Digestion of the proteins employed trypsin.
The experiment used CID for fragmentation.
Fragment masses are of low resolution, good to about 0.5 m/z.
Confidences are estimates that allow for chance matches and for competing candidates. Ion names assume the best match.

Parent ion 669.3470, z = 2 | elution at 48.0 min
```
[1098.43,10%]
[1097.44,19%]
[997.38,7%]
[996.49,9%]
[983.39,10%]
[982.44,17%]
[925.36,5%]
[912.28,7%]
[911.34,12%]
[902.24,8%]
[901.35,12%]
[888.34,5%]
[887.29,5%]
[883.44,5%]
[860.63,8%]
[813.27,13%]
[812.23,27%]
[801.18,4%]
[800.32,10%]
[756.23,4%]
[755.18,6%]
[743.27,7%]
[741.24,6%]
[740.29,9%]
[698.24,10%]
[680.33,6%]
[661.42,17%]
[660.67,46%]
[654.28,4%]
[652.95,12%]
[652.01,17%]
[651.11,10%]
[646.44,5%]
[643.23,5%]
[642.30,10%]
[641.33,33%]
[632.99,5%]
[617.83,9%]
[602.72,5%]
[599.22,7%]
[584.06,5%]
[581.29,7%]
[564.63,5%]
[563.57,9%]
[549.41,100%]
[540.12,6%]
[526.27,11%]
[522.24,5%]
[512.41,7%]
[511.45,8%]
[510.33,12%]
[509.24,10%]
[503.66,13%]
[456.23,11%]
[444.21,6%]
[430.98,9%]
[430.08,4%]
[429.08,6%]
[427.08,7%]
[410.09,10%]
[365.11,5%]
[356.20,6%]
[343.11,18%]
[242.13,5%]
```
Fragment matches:
365.11: y3+
641.33: y5+
812.23: y7+
911.34: y8+
456.23: y8++
982.44: y9+
356.20: b4+
427.08: b5+
526.27: b6+
410.09: b5-NH3+
509.24: b6-NH3+
680.33: b8-NH3+
660.67: precursor-H2O++
642.30: y5+ M+1
813.27: y7+ M+1
912.28: y8+ M+1
983.39: y9+ M+1
Proposed peptides: {"ANAVAVGNYLMSK": "99%"}
Mods: none; Mass error: -1.1 ppm; Intensity explained: 34%; Backbone bonds with an ion: 5 of 12; Order taken from the database: A1-V4, G7-N8, Y9-L10, M11-K13